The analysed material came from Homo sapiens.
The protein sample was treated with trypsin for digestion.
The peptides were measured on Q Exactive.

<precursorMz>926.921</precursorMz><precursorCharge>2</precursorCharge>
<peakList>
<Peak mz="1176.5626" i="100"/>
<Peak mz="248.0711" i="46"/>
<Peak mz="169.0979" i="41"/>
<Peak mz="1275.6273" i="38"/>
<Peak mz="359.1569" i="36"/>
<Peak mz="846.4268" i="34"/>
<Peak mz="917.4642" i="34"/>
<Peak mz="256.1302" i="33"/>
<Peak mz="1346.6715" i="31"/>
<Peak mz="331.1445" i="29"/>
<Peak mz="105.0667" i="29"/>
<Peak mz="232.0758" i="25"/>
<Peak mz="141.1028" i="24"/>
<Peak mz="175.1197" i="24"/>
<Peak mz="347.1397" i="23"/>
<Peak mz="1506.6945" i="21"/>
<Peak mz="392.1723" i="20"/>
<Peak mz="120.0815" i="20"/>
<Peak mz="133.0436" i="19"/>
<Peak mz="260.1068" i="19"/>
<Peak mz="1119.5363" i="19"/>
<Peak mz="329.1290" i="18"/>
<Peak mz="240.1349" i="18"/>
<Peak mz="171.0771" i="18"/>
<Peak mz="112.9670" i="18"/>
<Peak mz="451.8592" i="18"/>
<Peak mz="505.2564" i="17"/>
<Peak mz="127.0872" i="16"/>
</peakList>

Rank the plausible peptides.
SC[Carbamidomethyl]VC[Carbamidomethyl]AVGW[Oxidation]AGNGILC[Carbamidomethyl]GR, probable, 90%

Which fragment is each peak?
- y1, 175.1197
- y3, 392.1723
- y4, 505.2564
- y8, 846.4268
- y9, 917.4642
- y10, 1119.5363
- y11, 1176.5626
- y12, 1275.6273
- y13, 1346.6715
- y14, 1506.6945
- b2, 248.0711
- b3, 347.1397
- b3-H2O, 329.1290
- int(C[Carbamidomethyl]A), 232.0758
- int(C[Carbamidomethyl]V), 260.1068
- int(VC[Carbamidomethyl]A), 331.1445
- imm C(cam), 133.0436

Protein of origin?
Cartilage oligomeric matrix protein (COMP, P49747), residues 252 to 268.